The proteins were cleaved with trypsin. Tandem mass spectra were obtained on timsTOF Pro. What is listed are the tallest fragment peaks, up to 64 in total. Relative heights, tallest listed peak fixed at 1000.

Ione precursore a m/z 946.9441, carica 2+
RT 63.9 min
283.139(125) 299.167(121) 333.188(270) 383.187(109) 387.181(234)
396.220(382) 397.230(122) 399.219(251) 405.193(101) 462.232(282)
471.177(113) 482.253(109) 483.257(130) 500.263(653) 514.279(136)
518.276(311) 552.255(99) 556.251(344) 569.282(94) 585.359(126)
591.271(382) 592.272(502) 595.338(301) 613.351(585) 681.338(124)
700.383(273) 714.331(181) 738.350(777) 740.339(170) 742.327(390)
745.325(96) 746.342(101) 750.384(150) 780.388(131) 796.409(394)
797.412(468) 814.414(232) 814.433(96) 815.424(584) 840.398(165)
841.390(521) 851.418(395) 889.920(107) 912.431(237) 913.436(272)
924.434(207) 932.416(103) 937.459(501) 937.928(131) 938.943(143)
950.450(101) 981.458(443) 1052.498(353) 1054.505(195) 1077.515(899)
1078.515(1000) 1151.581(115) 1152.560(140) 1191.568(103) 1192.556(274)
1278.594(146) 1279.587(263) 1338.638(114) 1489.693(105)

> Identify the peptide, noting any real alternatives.
GPQIC(+57.02)WVAGWGYIEEK [very strong]

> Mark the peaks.
405.193 is y3 | 518.276 is y4 | 681.338 is y5 | 738.350 is y6 | 924.434 is y7 | 981.458 is y8 | 1052.498 is y9 | 283.139 is b3 | 396.220 is b4 | 556.251 is b5 | 742.327 is b6 | 841.390 is b7 | 912.431 is b8 | 387.181 is y3-18 | 500.263 is y4-18 | 740.339 is y12-18^2+ | 714.331 is a6 | 937.928 is parent-18^2+ | 913.436 is b8 13C
Likely co-fragmented peptide: IVADTLSNPELFEEWK [z=2] - 333.188 is y2 | 399.219 is b4 | 462.232 is y3 | 591.271 is y4 | 613.351 is b6 | 700.383 is b7 | 851.418 is y6 | 1077.515 is y8 | 1278.594 is y10